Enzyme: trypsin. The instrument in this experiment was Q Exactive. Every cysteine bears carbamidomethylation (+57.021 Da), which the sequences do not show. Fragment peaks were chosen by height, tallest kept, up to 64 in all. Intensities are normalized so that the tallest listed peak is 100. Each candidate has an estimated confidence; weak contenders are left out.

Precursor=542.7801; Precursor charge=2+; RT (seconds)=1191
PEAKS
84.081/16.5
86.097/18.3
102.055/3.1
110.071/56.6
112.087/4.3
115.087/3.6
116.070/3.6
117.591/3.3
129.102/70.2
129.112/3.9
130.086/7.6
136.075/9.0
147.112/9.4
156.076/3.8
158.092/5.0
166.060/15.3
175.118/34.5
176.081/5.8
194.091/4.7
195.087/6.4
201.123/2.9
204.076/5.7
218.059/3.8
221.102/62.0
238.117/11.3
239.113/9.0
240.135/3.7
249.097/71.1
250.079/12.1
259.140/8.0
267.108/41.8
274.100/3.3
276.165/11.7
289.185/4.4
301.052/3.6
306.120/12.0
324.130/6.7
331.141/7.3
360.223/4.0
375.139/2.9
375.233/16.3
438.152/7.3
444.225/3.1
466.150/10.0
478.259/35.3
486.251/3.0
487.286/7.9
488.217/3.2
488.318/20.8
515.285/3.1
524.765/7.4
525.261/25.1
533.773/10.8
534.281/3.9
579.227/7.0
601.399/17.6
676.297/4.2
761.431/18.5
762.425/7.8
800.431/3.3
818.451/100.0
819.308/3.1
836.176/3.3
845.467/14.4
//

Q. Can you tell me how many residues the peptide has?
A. 9 residues.

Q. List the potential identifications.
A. EHGCLLVTR [0.99]

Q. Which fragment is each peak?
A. [(818.451, "y_7"), (249.097, "b_2-H2O"), (110.071, "immonium H"), (267.108, "b_2"), (478.259, "y_8 2+"), (175.118, "y_1"), (488.318, "y_4"), (761.431, "y_6"), (86.097, "immonium L/I"), (601.399, "y_5"), (375.233, "y_3"), (306.120, "b_3-H2O"), (276.165, "y_2"), (533.773, "precursor-H2O 2+"), (466.150, "b_4-H2O"), (239.113, "a_2"), (259.140, "y_2-NH3"), (331.141, "int(GCL)"), (579.227, "b_5-H2O"), (324.130, "b_3"), (195.087, "int(HG)"), (158.092, "y_1-NH3"), (112.087, "immonium R-NH3"), (129.112, "immonium R"), (218.059, "int(GC)"), (102.055, "a_1"), (444.225, "int(GCLL)"), (201.123, "int(VT)")]

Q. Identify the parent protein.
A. DUF5615 domain-containing protein (NITMOv2_3591, A0A0K2GGA5), residues 47 to 55.

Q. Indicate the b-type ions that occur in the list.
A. b2 and b3.

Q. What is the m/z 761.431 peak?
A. Identity of m/z 761.431: y_6 - the last 6 residues (CLLVTR), charge 1+.